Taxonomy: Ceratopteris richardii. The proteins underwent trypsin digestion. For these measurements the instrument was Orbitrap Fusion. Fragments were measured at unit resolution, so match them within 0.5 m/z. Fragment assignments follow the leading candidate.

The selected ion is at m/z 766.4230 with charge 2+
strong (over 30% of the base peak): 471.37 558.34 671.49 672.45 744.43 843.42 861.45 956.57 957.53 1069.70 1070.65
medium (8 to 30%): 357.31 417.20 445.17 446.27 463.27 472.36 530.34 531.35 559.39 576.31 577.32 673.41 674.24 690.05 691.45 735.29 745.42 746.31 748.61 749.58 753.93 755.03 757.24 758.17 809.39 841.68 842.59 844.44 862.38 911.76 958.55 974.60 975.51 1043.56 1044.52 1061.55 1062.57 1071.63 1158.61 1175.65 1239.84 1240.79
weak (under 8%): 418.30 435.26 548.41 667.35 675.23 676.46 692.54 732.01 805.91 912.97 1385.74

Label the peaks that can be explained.
357.31 (y3+), 435.26 (a4+), 445.17 (b4-H2O+), 463.27 (b4+), 471.37 (y4+), 472.36 (y4+ iso1), 548.41 (a5+), 558.34 (y5+), 559.39 (y5+ iso1), 576.31 (b5+), 671.49 (y6+), 672.45 (y6+ iso1), 691.45 (b6+), 744.43 (b7-H2O+), 745.42 (b7-H2O+ iso1), 841.68 (y8+), 842.59 (y8+ iso1), 843.42 (b8-H2O+), 844.44 (b8-H2O+ iso1), 861.45 (b8+), 862.38 (b8+ iso1), 956.57 (y9+), 974.60 (b9+), 975.51 (b9+ iso1), 1043.56 (b10-H2O+), 1044.52 (b10-H2O+ iso1), 1061.55 (b10+), 1062.57 (b10+ iso1), 1069.70 (y10+), 1070.65 (y10+ iso1), 1158.61 (b11-NH3+), 1175.65 (b11+), 1239.84 (y12+), 1385.74 (b13+)

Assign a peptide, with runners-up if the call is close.
EYGLIDAVISNPLK, 0.99

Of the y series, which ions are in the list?
y3, y4, y5, y6, y8, y9, y10 and y12.

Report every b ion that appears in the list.
b4, b5, b6, b8, b9, b10, b11 and b13.

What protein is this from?
ATP-dependent Clp protease proteolytic subunit (KP509_01G078500, A0A8T2VEE8), residues 273 to 286.